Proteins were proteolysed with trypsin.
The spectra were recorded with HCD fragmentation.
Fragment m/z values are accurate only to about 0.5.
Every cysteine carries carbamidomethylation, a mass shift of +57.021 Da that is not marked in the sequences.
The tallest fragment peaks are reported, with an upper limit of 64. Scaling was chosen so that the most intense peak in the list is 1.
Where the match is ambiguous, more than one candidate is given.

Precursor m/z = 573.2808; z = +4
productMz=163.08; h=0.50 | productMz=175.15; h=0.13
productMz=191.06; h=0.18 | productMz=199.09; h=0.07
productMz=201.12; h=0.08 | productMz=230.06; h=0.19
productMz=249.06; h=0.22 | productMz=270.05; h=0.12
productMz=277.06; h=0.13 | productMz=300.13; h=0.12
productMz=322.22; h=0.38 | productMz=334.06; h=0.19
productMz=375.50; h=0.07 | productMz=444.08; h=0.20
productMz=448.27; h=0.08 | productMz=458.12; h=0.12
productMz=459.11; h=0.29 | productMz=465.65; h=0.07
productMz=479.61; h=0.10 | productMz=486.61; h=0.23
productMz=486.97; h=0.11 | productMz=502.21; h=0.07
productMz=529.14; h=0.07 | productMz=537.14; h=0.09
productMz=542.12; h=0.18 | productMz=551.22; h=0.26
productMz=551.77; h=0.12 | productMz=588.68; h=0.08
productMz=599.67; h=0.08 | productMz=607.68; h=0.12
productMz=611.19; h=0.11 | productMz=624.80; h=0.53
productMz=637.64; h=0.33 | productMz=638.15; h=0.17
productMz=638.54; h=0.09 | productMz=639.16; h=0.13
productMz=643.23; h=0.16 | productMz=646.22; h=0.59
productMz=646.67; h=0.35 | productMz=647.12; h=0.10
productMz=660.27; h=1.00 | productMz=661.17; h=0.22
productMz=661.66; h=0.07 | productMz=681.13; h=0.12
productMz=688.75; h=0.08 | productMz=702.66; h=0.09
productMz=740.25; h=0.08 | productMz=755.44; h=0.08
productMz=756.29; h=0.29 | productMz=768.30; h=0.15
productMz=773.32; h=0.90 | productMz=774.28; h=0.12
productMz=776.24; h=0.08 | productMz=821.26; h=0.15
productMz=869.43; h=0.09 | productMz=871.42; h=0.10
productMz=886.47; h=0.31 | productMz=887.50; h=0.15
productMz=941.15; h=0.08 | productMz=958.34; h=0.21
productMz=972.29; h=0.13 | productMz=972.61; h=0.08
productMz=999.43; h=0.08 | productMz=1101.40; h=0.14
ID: unassigned
Measured neutral mass: 2289.094 Da